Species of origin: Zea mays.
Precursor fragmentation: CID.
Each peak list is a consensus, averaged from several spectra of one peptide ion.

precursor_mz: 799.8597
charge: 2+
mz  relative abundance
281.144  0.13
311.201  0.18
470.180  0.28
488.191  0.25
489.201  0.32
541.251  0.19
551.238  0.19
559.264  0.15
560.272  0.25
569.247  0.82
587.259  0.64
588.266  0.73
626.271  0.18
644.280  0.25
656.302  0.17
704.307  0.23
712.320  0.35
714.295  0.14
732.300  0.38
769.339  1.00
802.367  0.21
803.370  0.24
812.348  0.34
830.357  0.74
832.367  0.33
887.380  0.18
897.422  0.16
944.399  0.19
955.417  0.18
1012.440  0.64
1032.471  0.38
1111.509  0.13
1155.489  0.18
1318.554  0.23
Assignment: SDSPTVGWGGPGGYVY
Posterior probability: 99%
Mods: none; Intensity explained: 65%; Backbone bonds with an ion: 8 of 15; From protein: Methylenetetrahydrofolate reductase (NADH) 1 (Q9SE94); Position in protein: 450-465; Species: Zea mays
Matched peaks: {"281.144": "y2 +VY", "712.320": "y7", "769.339": "y8 +G", "955.417": "y9 +W", "1012.440": "y10 +G", "1111.509": "y11 +V", "488.191": "b5", "587.259": "b6 +V", "644.280": "b7 +G", "830.357": "b8 +W", "887.380": "b9 +G", "944.399": "b10 +G", "1155.489": "b13 +PGG", "1318.554": "b14 +Y", "470.180": "b5-H2O", "569.247": "b6-H2O", "626.271": "b7-H2O", "812.348": "b8-H2O", "559.264": "a6", "802.367": "a8"}